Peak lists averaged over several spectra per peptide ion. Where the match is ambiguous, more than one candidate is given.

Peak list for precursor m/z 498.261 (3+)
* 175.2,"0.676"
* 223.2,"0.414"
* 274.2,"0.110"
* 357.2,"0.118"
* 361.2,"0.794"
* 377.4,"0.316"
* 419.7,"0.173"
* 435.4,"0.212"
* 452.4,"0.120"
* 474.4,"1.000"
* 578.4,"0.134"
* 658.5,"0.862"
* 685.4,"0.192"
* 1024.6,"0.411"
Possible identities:
#1 AM(ox)HIHQTLALGER	90%
Calculated mass: 1491.7616 Da | Cleavages seen: 5 of 12 | Order not fixed by the main ion series: A1-I4, H5-T7, L8-A9, G11-E12
Fragment annotation: 175.2 [y1] | 361.2 [y3] | 419.7 [y11-H2O+++] | 435.4 [y8-H2O++] | 474.4 [y4] | 578.4 [a5] | 658.5 [y6] | 1024.6 [y9]

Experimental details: Sample organism: Zea mays. Dissociation method: HCD. Expect fragment mass errors of up to 0.5 m/z.